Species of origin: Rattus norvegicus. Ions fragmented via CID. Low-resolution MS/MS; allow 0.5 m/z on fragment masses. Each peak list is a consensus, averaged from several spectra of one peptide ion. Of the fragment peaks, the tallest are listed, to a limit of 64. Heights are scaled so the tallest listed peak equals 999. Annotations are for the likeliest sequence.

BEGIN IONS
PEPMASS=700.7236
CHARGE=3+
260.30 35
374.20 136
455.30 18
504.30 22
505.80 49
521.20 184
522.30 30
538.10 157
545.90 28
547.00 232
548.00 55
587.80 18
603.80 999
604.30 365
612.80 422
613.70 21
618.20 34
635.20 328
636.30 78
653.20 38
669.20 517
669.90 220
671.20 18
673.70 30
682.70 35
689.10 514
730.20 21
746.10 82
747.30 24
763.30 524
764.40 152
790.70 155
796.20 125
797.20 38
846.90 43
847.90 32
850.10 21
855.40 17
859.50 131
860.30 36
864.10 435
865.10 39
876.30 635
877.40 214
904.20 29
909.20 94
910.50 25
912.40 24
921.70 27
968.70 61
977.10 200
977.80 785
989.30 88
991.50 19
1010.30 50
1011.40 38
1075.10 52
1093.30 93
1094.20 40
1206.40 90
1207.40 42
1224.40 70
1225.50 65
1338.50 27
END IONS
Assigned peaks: y3 +NLK at 374.20; y4 +F at 521.20; y5 +N at 635.20; y6 +Q at 763.30; y7 +L at 876.30; y8 +I at 989.30; y9^2 +T at 545.90; y11^2 +LT at 653.20; y16^2 at 977.10; b6 at 796.20; b7 +L at 909.20; b8 +T at 1010.30; b8^2 at 505.80; b10 +TI at 1224.40; b10^2 at 612.80; b11^2 +L at 669.20; b13^2 +QN at 790.70; b14^2 +F at 864.10; b16^2 +NL at 977.80; y5-NH3 at 618.20; b9-H2O^2 at 547.00; b10-H2O^2 at 603.80; y4+i at 522.30; y5+i at 636.30; y6+i at 764.40; b6+i at 797.20; y7+i at 877.40; b8+i at 1011.40; b10+i at 1225.50
Ranking:
1) M[Oxidation]QLFLFLTTILQNFNLK, 99%
Mods: oxidation on M1 | Matched intensity: 73%